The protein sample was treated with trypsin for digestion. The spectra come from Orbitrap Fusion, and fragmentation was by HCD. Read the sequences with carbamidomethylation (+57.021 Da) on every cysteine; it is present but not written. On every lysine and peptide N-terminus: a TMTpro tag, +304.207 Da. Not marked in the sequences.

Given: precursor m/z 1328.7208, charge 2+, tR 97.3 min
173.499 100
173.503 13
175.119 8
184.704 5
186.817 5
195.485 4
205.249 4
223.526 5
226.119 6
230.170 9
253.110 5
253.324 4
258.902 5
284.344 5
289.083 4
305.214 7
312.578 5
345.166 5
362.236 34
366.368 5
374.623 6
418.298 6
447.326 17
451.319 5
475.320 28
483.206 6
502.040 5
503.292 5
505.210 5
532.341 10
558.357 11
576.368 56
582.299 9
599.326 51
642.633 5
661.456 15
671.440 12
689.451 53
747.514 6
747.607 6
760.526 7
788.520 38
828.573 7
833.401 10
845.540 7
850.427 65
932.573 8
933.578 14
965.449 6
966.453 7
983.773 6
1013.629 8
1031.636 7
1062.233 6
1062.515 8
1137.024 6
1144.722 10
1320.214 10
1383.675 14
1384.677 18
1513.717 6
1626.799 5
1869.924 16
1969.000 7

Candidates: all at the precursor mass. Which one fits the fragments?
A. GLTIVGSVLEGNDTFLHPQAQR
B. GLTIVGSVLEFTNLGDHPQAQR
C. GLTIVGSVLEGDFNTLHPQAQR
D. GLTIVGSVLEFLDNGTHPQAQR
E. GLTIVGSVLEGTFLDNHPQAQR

E fits best. Ion types: b and y; matched: 12 for A, 12 for B, 12 for C, 12 for D and 14 for E.

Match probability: 99%
Annotation: y1 = 175.119; PQ internal = 226.119; whole tag = 305.214; b1 = 362.236; a2 = 447.326; b2 = 475.320; b3-H2O = 558.357; b3 = 576.368; y5-NH3 = 582.299; y5 = 599.326; a4 = 661.456; b4-H2O = 671.440; b4 = 689.451; a5 = 760.526; b5 = 788.520; y7-NH3 = 833.401; b6 = 845.540; y7 = 850.427; b7 = 932.573; y8 = 965.449; y8 M+1 = 966.453; b8-H2O = 1013.629; b8 = 1031.636; b9 = 1144.722; precursor-NH3^2 = 1320.214; y12 = 1383.675; y12 M+1 = 1384.677